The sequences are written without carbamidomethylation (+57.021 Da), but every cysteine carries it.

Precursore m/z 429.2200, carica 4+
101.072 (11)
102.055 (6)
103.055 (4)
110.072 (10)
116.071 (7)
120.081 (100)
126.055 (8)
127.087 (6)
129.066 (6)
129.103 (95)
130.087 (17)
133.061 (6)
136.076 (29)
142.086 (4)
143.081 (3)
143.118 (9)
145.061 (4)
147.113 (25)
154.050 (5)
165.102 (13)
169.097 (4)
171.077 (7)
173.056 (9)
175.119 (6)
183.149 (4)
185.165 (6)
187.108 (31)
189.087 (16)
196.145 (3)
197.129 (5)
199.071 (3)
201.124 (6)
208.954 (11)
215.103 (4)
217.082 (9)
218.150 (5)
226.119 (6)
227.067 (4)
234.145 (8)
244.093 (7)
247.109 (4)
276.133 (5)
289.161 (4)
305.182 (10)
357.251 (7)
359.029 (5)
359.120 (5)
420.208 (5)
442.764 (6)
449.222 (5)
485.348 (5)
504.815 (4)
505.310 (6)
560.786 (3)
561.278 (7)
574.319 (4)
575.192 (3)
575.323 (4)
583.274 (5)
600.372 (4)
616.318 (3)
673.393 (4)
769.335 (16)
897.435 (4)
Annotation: 147.11 (y1); 234.15 (y2); 305.18 (y3); 420.21 (y4); 583.27 (y5); 769.34 (y7); 897.44 (y8); 449.22 (y8++); 575.32 (b5); 129.10 (y1-H2O); 130.09 (y1-NH3); 561.28 (y10-H2O++); 102.06 (a1); 201.12 (a2); 120.08 (Imm-F); 136.08 (Imm-Y)
Rank 1: EVAKFQ[Deamidated]LKGEYDASK (likely); alternatively EVAKFQLKGEYDASK via the M+1 peak (long shot)
Likely co-fragmented peptide: SEDQDLQGLKDKPLK, charge 4, m/z 429.23; its peaks: 217.08 (b2); 357.25 (y3); 485.35 (y4); 575.19 (b5); 600.37 (y5)

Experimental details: The sample under study is from Homo sapiens. Sample conditions: material: peripheral blood mononuclear cells; treatment: inflammatory stimulation plus dexamethasone; extract: nuclear proteins; method: Q Exactive LC-MS/MS. Frag. method: HCD.